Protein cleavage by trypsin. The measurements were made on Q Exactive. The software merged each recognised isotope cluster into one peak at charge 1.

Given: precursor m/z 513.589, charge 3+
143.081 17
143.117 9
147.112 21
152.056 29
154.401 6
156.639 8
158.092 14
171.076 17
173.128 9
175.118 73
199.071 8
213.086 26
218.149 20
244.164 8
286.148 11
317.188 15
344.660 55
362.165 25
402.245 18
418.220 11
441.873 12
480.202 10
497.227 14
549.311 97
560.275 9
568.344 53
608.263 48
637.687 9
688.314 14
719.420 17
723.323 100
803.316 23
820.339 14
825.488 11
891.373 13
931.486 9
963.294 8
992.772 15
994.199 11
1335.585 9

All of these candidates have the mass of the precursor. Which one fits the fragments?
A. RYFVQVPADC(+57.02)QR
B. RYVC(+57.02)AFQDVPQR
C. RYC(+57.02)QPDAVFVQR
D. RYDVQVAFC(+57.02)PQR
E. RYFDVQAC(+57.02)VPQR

RYC(+57.02)QPDAVFVQR (C).

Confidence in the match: almost certain, 99%
Explained peaks: y1 +R (175.118); y3 +VQ (402.245); y4 +F (549.311); y6 +AV (719.420); y8 +PD (931.486); b3 +RYC(+57.02) (480.202); b4 +Q (608.263); b6 +PD (820.339); b7 +A (891.373); y1-NH3 (158.092); y2-NH3 (286.148); b6-NH3 (803.316)